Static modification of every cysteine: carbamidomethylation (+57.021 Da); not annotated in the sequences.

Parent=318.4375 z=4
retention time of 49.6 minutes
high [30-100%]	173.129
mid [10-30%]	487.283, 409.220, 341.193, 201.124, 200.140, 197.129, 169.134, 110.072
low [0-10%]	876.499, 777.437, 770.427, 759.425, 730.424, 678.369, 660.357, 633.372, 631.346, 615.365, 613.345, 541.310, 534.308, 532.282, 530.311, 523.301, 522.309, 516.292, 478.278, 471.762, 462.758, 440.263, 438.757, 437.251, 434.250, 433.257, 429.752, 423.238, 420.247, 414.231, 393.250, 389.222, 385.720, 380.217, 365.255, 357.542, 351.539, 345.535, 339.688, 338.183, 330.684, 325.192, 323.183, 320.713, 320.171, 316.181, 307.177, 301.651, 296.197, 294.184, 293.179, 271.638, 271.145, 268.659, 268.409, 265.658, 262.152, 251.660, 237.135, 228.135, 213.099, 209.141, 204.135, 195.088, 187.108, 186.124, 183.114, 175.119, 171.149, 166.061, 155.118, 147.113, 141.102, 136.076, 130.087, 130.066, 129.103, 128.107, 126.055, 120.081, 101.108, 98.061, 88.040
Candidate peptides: {"SLPPVVHTVHGK": 0.99}
Mods: none; Monoisotopic mass: 1269.7194 Da; Explained intensity: 76%; Bond coverage: 10 of 11; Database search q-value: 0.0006; Specificity: one end was not made by the enzyme; Residues whose order the peaks leave open: S1-L2
Ion assignments: 101.108 -> imm K, 110.072 -> imm H, 129.103 -> y1-H2O, 130.087 -> y1-NH3, 147.113 -> y1, 169.134 -> internal PV-CO, 173.129 -> a2, 183.114 -> b2-H2O, 186.124 -> y2-H2O, 187.108 -> y2-NH3, 195.088 -> internal HG, 197.129 -> internal PV, 201.124 -> b2, 204.135 -> y2, 209.141 -> internal VH-CO, 237.135 -> internal VH, 262.152 -> y5-H2O++, 268.409 -> y10++++, 268.659 -> y10++++ isotope, 294.184 -> internal PPV, 296.197 -> internal PVV, 320.171 -> internal VHT-H2O, 323.183 -> y3-H2O, 325.192 -> y9+++, 330.684 -> y6-H2O++, 338.183 -> internal VHT, 339.688 -> y6++, 341.193 -> y3, 357.542 -> y10+++, 380.217 -> y7-H2O++, 389.222 -> y7++, 393.250 -> internal PPVV, 423.238 -> y4-NH3, 429.752 -> y8-H2O++, 433.257 -> internal PVVH, 437.251 -> internal VVHT, 438.757 -> y8++, 440.263 -> y4, 478.278 -> y9-H2O++, 487.283 -> y9++, 523.301 -> y5-H2O, 530.311 -> internal PPVVH, 534.308 -> b10++, 541.310 -> y5, 633.372 -> internal PVVHTV, 660.357 -> y6-H2O, 678.369 -> y6, 730.424 -> b7, 759.425 -> y7-H2O, 777.437 -> y7, 876.499 -> y8

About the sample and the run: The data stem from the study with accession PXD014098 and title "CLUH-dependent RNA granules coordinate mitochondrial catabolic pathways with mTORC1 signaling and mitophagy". The sample was sourced from Mus musculus. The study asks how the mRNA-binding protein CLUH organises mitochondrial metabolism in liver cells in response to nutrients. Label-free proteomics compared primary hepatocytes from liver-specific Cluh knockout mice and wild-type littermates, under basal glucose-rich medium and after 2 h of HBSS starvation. Recorded for this sample: material: primary hepatocytes; genotype: liver-specific Cluh knockout. The protease here was trypsin. Spectra from Q Exactive, fragmentation method HCD.